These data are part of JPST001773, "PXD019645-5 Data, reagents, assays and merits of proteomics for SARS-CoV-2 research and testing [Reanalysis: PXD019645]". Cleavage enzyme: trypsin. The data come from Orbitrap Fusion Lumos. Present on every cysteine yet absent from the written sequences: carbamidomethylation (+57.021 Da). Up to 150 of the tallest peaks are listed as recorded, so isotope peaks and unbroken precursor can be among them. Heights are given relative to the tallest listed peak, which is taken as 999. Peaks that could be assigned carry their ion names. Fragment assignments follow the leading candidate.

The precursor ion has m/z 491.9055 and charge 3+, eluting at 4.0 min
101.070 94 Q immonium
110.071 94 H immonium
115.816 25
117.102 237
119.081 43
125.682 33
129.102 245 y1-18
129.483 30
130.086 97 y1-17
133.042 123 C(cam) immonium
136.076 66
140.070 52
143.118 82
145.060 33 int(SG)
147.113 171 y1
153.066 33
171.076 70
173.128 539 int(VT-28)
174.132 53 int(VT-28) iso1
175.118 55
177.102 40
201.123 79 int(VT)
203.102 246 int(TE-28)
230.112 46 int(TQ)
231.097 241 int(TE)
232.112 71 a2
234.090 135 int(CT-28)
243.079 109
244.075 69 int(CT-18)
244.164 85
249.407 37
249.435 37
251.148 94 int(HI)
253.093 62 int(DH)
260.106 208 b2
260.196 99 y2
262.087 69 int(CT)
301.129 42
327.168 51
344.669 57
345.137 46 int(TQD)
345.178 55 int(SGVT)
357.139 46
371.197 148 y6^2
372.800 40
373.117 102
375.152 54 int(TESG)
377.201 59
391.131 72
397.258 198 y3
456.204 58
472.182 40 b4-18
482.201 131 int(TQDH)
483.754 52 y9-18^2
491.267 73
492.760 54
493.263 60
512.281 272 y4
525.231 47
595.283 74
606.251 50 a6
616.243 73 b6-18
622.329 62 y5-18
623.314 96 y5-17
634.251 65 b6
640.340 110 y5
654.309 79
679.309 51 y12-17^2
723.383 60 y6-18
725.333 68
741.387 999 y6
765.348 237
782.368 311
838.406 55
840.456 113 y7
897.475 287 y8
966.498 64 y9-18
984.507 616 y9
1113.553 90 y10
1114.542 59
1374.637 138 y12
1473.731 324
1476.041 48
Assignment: VCTESGVTQDHIK 99%
Elemental formula: C60H100N18O23S
Theoretical neutral mass: 1472.6929 Da
Precursor error: +1.2 ppm
Bond coverage: 12 of 12
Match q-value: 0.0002